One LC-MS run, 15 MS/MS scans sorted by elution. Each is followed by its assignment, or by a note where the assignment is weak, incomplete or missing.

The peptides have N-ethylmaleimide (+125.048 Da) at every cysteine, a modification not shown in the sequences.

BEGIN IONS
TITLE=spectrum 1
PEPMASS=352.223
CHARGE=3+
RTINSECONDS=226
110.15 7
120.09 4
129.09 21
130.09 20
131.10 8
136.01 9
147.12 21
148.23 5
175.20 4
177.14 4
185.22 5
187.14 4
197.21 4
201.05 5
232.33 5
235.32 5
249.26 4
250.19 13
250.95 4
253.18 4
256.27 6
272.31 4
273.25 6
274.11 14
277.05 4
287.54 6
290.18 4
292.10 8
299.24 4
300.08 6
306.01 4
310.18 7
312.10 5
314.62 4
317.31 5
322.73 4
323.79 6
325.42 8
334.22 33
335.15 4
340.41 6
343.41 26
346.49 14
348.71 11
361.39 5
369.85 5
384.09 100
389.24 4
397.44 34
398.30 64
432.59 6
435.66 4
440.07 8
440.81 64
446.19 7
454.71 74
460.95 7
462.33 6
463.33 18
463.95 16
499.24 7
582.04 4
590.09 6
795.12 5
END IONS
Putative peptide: KGTTIRHLK selected as M+1
Chance of being right: 99%
Could also be: none
Molecular formula: C46H84N16O12
Residues whose order the peaks leave open: G2-T3, I5-R6, H7-L8
Ion assignments: 147.12 y1; 397.44 y3; 334.22 y5²⁺; 384.09 y6²⁺; 463.33 y8²⁺; 454.71 b8²⁺; 129.09 y1-H2O; 110.15 imm. H

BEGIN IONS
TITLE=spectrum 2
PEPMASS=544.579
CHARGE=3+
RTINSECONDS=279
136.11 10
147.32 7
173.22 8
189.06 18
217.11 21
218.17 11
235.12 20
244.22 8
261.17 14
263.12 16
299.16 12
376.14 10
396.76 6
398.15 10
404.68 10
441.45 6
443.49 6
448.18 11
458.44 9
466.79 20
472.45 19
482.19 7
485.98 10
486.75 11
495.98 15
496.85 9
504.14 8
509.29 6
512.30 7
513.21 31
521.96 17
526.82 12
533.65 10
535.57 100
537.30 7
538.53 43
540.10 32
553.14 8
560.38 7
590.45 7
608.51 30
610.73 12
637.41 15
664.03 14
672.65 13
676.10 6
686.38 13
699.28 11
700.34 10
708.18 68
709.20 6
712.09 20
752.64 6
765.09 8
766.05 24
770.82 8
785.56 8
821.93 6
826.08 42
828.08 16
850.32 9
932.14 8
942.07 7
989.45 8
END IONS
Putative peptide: TDAQHFGAYQHN[+0.9840]GGK
Chance of being right: 99%
Could also be: none
Molecular formula: C70H98N22O24
Residues whose order the peaks leave open: A3-H5, G7-Q10, G13-K15
Ion assignments: 261.17 y3; 376.14 y4; 513.21 y5; 466.79 y9²⁺; 540.10 y10²⁺; 708.18 y13²⁺; 766.05 y14²⁺; 217.11 b2; 553.14 b5; 560.38 b10²⁺; 686.38 b12²⁺; 244.22 y3-NH3; 398.15 b4-H2O; 538.53 p-H2O³⁺; 136.11 imm. Y

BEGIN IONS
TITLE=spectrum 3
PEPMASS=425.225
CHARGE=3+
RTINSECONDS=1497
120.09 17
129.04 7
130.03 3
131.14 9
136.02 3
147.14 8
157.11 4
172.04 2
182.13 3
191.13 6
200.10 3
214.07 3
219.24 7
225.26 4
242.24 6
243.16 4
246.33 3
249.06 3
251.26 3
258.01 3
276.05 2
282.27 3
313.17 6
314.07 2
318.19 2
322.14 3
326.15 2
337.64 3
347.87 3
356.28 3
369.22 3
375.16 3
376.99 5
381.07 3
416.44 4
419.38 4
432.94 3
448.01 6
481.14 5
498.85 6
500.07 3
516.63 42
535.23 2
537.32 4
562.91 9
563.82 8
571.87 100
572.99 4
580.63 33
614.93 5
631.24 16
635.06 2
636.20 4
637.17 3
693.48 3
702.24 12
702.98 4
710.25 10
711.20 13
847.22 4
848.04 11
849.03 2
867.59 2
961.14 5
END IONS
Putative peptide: IQAIHFDATEK selected as M+1
Chance of being right: 99%
Could also be: none
Molecular formula: C57H89N15O18
Residues whose order the peaks leave open: H5-D7
Ion assignments: 147.14 y1; 276.05 y2; 376.99 y3; 448.01 y4; 847.22 y7; 516.63 y9²⁺; 580.63 y10²⁺; 313.17 b3; 129.04 y1-H2O; 258.01 y2-H2O; 214.07 a2; 710.25 y6 or b6; 120.09 imm. F

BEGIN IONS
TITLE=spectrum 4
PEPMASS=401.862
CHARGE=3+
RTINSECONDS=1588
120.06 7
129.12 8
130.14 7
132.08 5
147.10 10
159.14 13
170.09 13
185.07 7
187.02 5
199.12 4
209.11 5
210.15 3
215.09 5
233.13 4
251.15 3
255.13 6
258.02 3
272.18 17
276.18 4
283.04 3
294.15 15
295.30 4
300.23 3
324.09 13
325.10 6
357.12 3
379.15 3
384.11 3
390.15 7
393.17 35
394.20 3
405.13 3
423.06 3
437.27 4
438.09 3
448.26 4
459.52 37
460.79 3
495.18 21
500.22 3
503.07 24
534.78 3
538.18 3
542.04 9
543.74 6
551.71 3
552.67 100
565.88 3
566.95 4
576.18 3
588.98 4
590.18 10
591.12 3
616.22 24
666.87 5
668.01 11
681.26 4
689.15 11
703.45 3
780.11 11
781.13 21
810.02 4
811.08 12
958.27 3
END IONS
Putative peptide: VDAHLEDEFK selected as M+1
Chance of being right: 99%
Could also be: none
Molecular formula: C53H79N13O19
Residues whose order the peaks leave open: H4-E6, D7-E8
Ion assignments: 147.10 y1; 294.15 y2; 538.18 y4; 459.52 y7²⁺; 495.18 y8²⁺; 552.67 y9²⁺; 215.09 b2; 187.02 a2; 258.02 a3; 324.09 b6-H2O²⁺ or y8-H2O³⁺; 780.11 b7 or y6; 120.06 imm. F

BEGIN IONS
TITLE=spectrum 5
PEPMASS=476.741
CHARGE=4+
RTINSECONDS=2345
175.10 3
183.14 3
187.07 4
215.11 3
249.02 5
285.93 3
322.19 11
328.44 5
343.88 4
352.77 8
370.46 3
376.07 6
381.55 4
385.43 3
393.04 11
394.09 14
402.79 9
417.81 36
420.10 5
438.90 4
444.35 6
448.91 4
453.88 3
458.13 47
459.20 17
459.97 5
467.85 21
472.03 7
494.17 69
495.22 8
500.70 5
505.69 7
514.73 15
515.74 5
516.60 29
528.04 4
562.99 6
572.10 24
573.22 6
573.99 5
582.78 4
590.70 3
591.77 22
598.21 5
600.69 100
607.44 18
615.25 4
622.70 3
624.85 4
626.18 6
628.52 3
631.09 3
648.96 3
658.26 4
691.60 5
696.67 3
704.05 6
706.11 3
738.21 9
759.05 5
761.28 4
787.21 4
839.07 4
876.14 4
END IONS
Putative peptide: RFSHSGN[+0.9840]QLDGPITAFR
Chance of being right: 90%
Could also be: RFSHSGNQ[+0.9840]LDGPITAFR, probability 5%
The fragments leave the site open.
Molecular formula: C83H126N26O26
Protein: Zymogen granule membrane protein 16 (Zg16, Q8K0C5)
Taxon: Mus musculus
Residues whose order the peaks leave open: R1-S5, G6-N7
Ion assignments (first sequence): 175.10 y1; 322.19 y2; 393.04 y3; 494.17 y4; 607.44 y5; 761.28 y7; 615.25 b5; 787.21 b7; 394.09 b7²⁺; 458.13 b8²⁺; 514.73 b9²⁺; 572.10 b10²⁺; 600.69 b11²⁺; 591.77 b11-H2O²⁺

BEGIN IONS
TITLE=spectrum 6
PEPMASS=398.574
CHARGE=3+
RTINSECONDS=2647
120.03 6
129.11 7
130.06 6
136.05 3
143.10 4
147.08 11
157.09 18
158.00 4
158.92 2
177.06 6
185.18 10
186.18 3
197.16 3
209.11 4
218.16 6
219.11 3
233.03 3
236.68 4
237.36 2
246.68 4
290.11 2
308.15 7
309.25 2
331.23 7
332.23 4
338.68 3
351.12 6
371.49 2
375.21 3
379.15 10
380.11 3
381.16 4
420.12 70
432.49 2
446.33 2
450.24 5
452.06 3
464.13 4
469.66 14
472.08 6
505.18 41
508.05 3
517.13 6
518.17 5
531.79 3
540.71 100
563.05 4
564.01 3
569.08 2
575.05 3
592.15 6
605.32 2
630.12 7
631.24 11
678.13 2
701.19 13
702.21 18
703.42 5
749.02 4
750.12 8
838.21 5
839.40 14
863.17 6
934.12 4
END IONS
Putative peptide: LAAVHAIADLAK selected as M+1
Chance of being right: 99%
Could also be: none
Molecular formula: C54H93N15O15
Residues whose order the peaks leave open: A6-I7
Ion assignments: 147.08 y1; 218.16 y2; 331.23 y3; 446.33 y4; 517.13 y5; 701.19 y7; 420.12 y8²⁺; 469.66 y9²⁺; 505.18 y10²⁺; 540.71 y11²⁺; 185.18 b2; 157.09 a2

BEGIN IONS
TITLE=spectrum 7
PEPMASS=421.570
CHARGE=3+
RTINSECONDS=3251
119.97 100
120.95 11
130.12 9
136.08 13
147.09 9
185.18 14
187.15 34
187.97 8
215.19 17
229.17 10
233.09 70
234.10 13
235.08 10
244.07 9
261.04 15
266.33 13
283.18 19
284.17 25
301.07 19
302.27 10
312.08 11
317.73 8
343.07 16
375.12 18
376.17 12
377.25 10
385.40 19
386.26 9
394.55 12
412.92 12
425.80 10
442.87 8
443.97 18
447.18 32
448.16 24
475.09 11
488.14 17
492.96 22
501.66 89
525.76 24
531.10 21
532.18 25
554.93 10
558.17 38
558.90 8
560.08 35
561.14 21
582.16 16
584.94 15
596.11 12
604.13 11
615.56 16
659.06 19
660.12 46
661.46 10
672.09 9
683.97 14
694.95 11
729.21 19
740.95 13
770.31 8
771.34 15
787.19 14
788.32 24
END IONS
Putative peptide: FIDVQVIYHK selected as M+1
Chance of being right: 99%
Could also be: none
Molecular formula: C61H92N14O15
Residues whose order the peaks leave open: F1-I2, Q5-V6
Ion assignments: 147.09 y1; 284.17 y2; 447.18 y3; 560.08 y4; 787.19 y6; 443.97 y7²⁺; 501.66 y8²⁺; 261.04 b2; 475.09 b4; 233.09 a2; 558.17 b9²⁺ or y9²⁺; 119.97 imm. F; 136.08 imm. Y

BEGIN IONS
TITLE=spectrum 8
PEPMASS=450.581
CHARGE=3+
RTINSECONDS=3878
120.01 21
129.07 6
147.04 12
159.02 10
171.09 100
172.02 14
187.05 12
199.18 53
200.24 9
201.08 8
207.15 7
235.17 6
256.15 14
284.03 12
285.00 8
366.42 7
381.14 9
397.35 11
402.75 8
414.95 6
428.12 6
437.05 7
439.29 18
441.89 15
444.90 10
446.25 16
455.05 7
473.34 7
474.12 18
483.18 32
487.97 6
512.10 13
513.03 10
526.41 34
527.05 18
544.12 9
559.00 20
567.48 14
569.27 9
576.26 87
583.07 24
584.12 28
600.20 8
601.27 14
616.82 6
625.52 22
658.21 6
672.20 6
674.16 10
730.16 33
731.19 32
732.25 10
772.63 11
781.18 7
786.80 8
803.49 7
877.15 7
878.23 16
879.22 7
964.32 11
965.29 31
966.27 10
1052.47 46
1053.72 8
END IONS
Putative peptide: VVVSSFFADIHK selected as M+1
Chance of being right: 99%
Could also be: none
Molecular formula: C64H97N15O17
Residues whose order the peaks leave open: D9-I10
Ion assignments: 147.04 y1; 284.03 y2; 512.10 y4; 583.07 y5; 730.16 y6; 877.15 y7; 439.29 y7²⁺; 964.32 y8; 483.18 y8²⁺; 526.41 y9²⁺; 576.26 y10²⁺; 625.52 y11²⁺; 129.07 y1-H2O; 171.09 a2; 199.18 b2 or y3²⁺; 120.01 imm. F

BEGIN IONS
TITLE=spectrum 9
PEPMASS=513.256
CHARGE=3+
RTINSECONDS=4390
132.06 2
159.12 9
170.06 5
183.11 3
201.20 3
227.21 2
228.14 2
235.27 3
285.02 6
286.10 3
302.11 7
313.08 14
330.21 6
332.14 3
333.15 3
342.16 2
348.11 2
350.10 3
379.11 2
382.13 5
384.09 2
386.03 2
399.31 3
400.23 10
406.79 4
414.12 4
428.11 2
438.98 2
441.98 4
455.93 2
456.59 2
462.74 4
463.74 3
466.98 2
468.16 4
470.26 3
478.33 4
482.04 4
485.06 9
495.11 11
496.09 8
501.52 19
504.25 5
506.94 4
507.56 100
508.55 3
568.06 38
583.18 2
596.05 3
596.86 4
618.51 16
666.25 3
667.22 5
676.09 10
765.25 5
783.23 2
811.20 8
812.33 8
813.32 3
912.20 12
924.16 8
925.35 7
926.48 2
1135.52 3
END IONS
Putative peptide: WDTPILCIHGEK selected as M+1
Chance of being right: 99%
Could also be: none
Molecular formula: C70H105N17O20S
Residues whose order the peaks leave open: P4-I5, H9-K12
Ion assignments: 470.26 y4; 583.18 y5; 811.20 y6; 462.74 y7²⁺; 568.06 y9²⁺; 618.51 y10²⁺; 676.09 y11²⁺; 302.11 b2; 482.04 b4-H2O; 159.12 imm. W

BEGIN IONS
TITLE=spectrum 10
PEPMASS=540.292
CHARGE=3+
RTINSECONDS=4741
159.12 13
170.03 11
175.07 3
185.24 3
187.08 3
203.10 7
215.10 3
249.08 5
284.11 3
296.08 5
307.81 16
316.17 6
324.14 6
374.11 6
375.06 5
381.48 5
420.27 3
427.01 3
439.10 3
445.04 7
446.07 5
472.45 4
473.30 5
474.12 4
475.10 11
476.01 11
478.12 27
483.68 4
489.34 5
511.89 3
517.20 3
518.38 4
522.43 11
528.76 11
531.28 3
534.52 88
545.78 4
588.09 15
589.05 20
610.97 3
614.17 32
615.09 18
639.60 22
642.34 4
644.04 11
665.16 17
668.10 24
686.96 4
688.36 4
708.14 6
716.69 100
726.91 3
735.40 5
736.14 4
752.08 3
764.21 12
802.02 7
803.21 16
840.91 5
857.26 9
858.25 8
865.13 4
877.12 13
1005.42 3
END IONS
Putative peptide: WPGGMLTNFPTIRK selected as M+1
Chance of being right: 95%
Could also be: none
Molecular formula: C75H116N20O18S
Residues whose order the peaks leave open: G4-N8, T11-K14
Ion assignments: 517.20 y4; 614.17 y5; 307.81 y5²⁺; 639.60 y11²⁺; 668.10 y12²⁺; 716.69 y13²⁺; 478.12 y13³⁺; 284.11 b2; 857.26 b8

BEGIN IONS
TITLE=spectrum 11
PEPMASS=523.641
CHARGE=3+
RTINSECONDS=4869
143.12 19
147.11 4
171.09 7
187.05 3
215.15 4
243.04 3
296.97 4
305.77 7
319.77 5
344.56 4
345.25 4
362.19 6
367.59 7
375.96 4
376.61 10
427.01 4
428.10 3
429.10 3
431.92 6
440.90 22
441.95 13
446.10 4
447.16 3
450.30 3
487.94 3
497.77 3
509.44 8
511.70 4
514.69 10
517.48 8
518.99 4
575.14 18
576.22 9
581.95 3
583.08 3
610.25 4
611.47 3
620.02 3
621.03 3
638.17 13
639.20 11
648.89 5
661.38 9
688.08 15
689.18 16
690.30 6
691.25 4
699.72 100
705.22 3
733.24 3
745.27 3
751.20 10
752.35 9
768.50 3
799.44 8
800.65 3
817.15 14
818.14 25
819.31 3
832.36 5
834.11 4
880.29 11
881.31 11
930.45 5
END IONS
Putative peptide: GLTRPILEIEDAIK selected as M+1
Chance of being right: 99%
Could also be: none
Molecular formula: C70H122N18O22
Residues whose order the peaks leave open: G1-L2, R4-I6, D11-K14
Ion assignments: 446.10 y4; 575.14 y5; 688.08 y6; 817.15 y7; 930.45 y8; 648.89 y11²⁺; 699.72 y12²⁺; 171.09 b2; 638.17 b6; 751.20 b7; 376.61 b7²⁺; 880.29 b8; 440.90 b8²⁺; 517.48 p-H2O³⁺; 576.22 y5 13C

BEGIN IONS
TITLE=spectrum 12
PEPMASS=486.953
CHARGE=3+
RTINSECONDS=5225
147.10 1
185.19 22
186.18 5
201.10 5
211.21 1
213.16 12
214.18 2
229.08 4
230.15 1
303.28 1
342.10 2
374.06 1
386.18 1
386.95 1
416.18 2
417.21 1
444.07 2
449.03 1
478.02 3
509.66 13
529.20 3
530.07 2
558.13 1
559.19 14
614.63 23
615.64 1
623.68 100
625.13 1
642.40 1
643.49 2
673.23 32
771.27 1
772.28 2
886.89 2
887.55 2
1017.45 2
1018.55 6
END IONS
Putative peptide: LVEVMDELLLRK selected as M+1
Chance of being right: 99%
Could also be: none
Molecular formula: C65H116N16O19S
Residues whose order the peaks leave open: D6-L8, L10-K12
Ion assignments: 416.18 y3; 529.20 y4; 444.07 y7²⁺; 1017.45 y8; 509.66 y8²⁺; 559.19 y9²⁺; 623.68 y10²⁺; 673.23 y11²⁺; 213.16 b2; 185.19 a2; 614.63 y10-H2O²⁺ or y10-NH3²⁺

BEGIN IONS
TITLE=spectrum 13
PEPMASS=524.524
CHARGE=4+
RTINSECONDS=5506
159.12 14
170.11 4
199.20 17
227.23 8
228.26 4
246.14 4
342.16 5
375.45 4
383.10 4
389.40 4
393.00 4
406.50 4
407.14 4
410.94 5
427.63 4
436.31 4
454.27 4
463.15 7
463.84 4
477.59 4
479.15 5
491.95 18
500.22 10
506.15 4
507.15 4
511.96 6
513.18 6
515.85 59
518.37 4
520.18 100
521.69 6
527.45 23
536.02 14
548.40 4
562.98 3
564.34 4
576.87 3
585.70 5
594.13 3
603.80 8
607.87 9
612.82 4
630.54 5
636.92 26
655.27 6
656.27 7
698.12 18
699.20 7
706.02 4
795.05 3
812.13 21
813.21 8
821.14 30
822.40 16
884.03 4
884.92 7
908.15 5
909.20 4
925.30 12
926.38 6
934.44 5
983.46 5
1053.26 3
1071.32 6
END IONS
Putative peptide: WSIAHLYQAVLNGEEHVK selected as M+1
Chance of being right: 65%
Could also be: WSIAHLYQAVLN[+0.9840]GEEHVK, probability 35%
Deamidation and a 13C precursor both add about 1 Da.
Ion assignments (first sequence): 383.10 y3; 698.12 y6; 812.13 y7; 925.30 y8; 607.87 y16³⁺; 636.92 y17³⁺; 500.22 b8²⁺; 536.02 b9²⁺; 603.80 y11-NH3²⁺ or y11-H2O²⁺; 159.12 imm. W; 699.20 y6 13C; 813.21 y7 13C; 926.38 y8 13C

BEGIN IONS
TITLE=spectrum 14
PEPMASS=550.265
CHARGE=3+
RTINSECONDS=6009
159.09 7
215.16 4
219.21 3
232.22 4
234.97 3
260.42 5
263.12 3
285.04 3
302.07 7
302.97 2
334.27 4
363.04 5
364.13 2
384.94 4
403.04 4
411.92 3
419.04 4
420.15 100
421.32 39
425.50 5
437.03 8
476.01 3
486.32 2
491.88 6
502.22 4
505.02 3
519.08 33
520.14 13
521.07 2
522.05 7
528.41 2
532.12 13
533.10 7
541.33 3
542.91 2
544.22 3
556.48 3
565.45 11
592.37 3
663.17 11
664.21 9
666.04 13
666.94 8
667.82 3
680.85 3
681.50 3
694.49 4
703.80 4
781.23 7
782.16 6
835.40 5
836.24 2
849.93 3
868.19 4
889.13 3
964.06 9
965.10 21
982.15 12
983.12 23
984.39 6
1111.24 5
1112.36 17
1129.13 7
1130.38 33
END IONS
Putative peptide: ELGHIMWDFVGMGR selected as M+1
Chance of being right: 99%
Could also be: none
Molecular formula: C74H110N20O19S2
Residues whose order the peaks leave open: E1-H4, I5-W7, M12-R14
Ion assignments: 363.04 y3; 420.15 y4; 519.08 y5; 666.04 y6; 781.23 y7; 437.03 b4; 982.15 b8; 565.45 b9²⁺; 403.04 y4-NH3; 419.04 b4-H2O; 532.12 b5-H2O; 663.17 b6-H2O; 421.32 y4 13C; 520.14 y5 13C

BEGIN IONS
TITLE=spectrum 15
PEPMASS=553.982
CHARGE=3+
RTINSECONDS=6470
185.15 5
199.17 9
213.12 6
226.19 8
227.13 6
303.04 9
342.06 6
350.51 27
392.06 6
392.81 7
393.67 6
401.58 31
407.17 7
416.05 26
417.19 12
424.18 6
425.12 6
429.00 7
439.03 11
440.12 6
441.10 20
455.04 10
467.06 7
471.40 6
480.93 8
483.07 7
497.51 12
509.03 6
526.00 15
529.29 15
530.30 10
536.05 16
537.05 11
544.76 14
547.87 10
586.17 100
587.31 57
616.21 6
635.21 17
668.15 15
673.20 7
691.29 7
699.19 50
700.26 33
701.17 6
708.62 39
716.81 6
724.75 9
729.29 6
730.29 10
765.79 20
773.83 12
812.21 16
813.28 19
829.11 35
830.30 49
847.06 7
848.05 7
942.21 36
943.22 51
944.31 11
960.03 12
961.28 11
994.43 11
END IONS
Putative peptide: ENFYHGVLIGILGVK selected as M+1
Chance of being right: 50%
Could also be: ENFYHGVLLGILGVK selected as M+1, probability 50%
The sequence fits with Ile and with Leu.
Ion assignments (first sequence): 303.04 y3; 416.05 y4; 529.29 y5; 586.17 y6; 699.19 y7; 350.51 y7²⁺; 812.21 y8; 635.21 y12²⁺; 708.62 y13²⁺; 765.79 y14²⁺; 847.06 b7; 424.18 b7²⁺; 536.05 b4-H2O; 526.00 a4

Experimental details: Protein digestion was performed with trypsin. Fragment spectra were generated by HCD and measured on Orbitrap Fusion Lumos. Fragment masses are of low resolution, good to about 0.5 m/z.